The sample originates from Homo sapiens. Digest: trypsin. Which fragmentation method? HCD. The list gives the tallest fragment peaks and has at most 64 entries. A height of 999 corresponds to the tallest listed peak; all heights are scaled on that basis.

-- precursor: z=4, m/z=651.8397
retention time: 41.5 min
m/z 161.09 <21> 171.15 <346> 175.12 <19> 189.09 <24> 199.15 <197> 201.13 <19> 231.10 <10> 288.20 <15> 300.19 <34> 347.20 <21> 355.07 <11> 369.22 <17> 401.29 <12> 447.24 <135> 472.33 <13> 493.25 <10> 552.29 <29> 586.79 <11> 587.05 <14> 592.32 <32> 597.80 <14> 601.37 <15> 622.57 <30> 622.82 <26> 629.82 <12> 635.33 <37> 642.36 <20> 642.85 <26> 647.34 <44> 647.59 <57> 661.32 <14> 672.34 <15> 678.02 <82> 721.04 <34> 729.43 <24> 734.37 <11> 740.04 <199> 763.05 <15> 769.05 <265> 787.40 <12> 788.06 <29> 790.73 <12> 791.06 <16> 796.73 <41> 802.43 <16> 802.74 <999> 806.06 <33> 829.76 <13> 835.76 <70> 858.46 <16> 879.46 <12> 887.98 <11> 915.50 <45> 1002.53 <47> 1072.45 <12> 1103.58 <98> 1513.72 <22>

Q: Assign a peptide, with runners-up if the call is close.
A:
1. VVTSGEQEAILRGNAADAESFRQR	99%

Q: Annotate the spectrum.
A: 161.09 [TS-CO internal] | 171.15 [a2] | 175.12 [y1] | 189.09 [TS internal] | 199.15 [b2] | 201.13 [VT internal] | 300.19 [b3] | 347.20 [y5 2+] | 369.22 [b4-H2O] | 447.24 [y7 2+] | 493.25 [y13 3+] | 592.32 [y16 3+] | 635.33 [y17 3+] | 642.36 [b12 2+] | 642.85 [b12 2+ isotope] | 647.34 [prec-H2O 4+] | 647.59 [prec-NH3 4+] | 661.32 [y12 2+] | 678.02 [y18 3+] | 721.04 [y19 3+] | 740.04 [y20 3+] | 769.05 [y21 3+] | 787.40 [y14-NH3 2+] | 802.74 [y22 3+] | 835.76 [y23 3+] | 879.46 [y16-NH3 2+] | 887.98 [y16 2+]

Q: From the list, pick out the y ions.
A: y1, y5, y7, y12, y13, y16, y17, y18, y19, y20, y21, y22 and y23.

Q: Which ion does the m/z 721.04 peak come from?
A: The ion observed at m/z 721.04 is y19 3+. It represents the last 19 residues (EQEAILRGNAADAESFRQR), charge 3+.

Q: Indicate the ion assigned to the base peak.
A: m/z 802.74 is assigned as y22 3+, that is, the last 22 residues (TSGEQEAILRGNAADAESFRQR), charge 3+.